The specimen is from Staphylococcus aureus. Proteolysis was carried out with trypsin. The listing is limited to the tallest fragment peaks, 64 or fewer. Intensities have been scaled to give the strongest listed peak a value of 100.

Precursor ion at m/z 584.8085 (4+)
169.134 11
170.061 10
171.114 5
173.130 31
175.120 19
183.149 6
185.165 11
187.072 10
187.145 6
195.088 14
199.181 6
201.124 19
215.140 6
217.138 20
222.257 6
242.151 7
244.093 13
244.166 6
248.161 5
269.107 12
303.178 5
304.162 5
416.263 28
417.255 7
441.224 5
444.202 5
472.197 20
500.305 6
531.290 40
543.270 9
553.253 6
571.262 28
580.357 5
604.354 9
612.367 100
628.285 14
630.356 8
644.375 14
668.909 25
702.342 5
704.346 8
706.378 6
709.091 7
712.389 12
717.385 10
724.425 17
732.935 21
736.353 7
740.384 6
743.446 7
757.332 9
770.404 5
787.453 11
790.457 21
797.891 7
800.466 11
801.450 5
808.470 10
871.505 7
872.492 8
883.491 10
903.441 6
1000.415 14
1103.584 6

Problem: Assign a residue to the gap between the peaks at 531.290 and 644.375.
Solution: Here the gap is 113.085, a match for leucine or isoleucine (L/I) with its residue mass of 113.084.

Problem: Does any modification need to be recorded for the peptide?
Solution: No modifications to list.

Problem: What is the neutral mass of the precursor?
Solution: Take the m/z, subtract 1.00728, multiply what remains by 4, and you get 2335.205 Da.

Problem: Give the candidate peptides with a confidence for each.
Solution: GHGGYVGEDQIPRLNVLDLQR - secure

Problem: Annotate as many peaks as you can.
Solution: y1 = 175.120, internal GE = 187.072, b2 = 195.088, internal QI = 242.151, internal DQ = 244.093, y2 = 303.178, y3 = 416.263, a5 = 444.202, b5 = 472.197, y4 = 531.290, a6 = 543.270, b6-H2O = 553.253, b6 = 571.262, internal PRLNV = 580.357, y10++ = 612.367, b7 = 628.285, y5 = 644.375, y11++ = 668.909, y12-NH3++ = 724.425, y12++ = 732.935, y6 = 743.446, b8 = 757.332, y13++ = 790.457, y15++ = 883.491, b10 = 1000.415

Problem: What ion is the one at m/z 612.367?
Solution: The peak at m/z 612.367 is assigned to y10++, which represents the last 10 residues (PRLNVLDLQR), charge 2+.

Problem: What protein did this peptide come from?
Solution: 1,4-dihydroxy-2-naphthoyl-CoA synthase (menB, Q99V48), residues 81 to 101.

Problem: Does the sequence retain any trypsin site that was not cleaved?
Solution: Yes; the enzyme missed 1, after R13.

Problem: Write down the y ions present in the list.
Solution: y1, y2, y3, y4, y5, y6, y10, y11, y12, y13 and y15.